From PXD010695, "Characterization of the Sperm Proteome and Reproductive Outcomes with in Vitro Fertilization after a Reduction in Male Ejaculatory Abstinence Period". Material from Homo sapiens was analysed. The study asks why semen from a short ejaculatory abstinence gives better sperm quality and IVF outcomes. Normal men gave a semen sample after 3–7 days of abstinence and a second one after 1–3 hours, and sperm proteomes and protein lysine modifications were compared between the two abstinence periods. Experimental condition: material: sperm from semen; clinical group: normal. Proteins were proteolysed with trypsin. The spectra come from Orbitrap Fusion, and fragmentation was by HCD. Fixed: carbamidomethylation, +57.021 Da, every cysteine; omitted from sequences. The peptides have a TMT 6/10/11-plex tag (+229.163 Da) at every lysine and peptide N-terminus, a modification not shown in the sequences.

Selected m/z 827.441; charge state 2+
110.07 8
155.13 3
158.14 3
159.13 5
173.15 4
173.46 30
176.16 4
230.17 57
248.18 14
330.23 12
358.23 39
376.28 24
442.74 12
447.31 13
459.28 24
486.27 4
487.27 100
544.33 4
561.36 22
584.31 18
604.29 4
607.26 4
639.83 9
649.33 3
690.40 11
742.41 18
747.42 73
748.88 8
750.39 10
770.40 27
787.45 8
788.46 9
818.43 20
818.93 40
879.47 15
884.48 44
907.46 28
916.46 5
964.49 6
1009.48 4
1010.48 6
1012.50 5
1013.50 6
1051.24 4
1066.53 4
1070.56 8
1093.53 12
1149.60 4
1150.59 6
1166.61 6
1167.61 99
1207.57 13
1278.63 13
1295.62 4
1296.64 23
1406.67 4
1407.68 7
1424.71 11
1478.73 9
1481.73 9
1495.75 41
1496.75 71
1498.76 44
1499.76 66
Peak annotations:
imm(H) 110.07
cleaved tag 230.17
a1 330.23
b1 358.23
y1 376.28
y6(2+) 442.74
y2 447.31
a2 459.28
b2 487.27
y3-NH3 544.33
y3 561.36
y8(2+) 584.31
b8(2+) 604.29
internal PWHGE 607.26
y9-H2O(2+) 639.83
y4 690.40
a4 742.41
y5 747.42
b4 770.40
parent-H2O(2+) 818.43
parent-NH3(2+) 818.93
a5 879.47
y6 884.48
b5 907.46
b6 964.49
y7 1070.56
b7 1093.53
y8-H2O 1149.60
y8-NH3 1150.59
y8 1167.61
b8 1207.57
Possible sequences:
#1 QEPWHGENAK | 99%
Calculated monoisotopic mass: 1652.8676 Da
Explained intensity: 63%
Bond coverage: 9 of 9
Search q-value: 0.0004
Taxon: Homo sapiens
Observed mass: 1652.867 Da